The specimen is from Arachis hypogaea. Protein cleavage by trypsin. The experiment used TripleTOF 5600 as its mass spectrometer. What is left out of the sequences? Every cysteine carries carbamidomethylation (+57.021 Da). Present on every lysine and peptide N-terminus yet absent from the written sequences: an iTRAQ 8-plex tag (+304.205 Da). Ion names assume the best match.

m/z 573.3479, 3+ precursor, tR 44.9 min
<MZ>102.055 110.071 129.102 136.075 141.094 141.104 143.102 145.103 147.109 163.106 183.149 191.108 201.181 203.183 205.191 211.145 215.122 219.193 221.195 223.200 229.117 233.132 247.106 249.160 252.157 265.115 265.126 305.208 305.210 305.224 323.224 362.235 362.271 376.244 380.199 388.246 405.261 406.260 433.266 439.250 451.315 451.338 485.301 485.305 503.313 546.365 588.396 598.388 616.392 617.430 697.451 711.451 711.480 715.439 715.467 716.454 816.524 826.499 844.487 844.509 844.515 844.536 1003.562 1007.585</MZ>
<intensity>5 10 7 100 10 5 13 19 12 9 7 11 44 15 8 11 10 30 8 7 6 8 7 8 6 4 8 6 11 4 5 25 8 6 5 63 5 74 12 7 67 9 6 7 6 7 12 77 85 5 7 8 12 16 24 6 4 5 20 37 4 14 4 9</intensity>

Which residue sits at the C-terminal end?
Residue: lysine (K).

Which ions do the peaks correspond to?
- y1 +K, 451.32
- y2 +F, 598.39
- y3 +L, 711.48
- y5 +EY, 1003.56
- b1 +T, 406.26
- b2 +P, 503.31
- b3 +L, 616.39
- b4 +V, 715.47
- b5 +E, 844.51
- b6 +Y, 1007.59
- b2-H2O, 485.30
- b4-H2O, 697.45
- b5-H2O, 826.50
- a3, 588.40
- PL-CO internal, 183.15
- PL internal, 211.15
- VE internal, 229.12
- imm E, 102.06
- imm Y, 136.08

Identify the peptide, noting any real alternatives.
  TPLVEYLFK, 0.99

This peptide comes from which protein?
Tropinone reductase (Ahy_A03g011400, A0A445DQP2), residues 161 to 169; number of other genes with the same peptide: 1.

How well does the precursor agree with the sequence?
That is an error of -3.3 ppm, since the calculated m/z is 573.3498.